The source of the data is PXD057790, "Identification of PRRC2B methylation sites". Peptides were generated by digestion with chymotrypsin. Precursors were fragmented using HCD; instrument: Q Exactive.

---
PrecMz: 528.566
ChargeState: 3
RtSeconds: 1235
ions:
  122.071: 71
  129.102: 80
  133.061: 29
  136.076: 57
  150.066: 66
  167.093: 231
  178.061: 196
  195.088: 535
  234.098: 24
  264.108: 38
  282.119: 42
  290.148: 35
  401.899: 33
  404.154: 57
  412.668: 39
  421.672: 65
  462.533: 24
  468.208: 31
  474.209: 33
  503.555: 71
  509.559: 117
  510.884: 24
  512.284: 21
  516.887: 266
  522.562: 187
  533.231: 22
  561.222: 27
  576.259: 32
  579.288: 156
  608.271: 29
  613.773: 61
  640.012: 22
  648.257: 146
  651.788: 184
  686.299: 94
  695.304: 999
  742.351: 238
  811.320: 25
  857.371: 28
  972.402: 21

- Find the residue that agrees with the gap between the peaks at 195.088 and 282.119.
  The two peaks differ by 87.031; this matches serine (S), residue mass 87.032.

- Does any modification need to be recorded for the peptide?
  None to report.

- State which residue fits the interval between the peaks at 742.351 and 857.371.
  A difference of 115.020 is observed; it matches aspartate (D), residue mass 115.027.

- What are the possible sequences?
  GHSSSRDDYPSRGY
Chance of being right: 99%

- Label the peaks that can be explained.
  136.076 is Y immonium, 167.093 is a2, 195.088 is b2, 264.108 is b3-H2O, 282.119 is b3, 290.148 is y5 2+, 412.668 is b8-H2O 2+, 421.672 is b8 2+, 509.559 is y13 3+, 522.562 is precursor-H2O 3+, 579.288 is y5, 608.271 is y10 2+, 651.788 is y11 2+, 686.299 is y12-H2O 2+, 695.304 is y12 2+, 742.351 is y6, 857.371 is y7, 972.402 is y8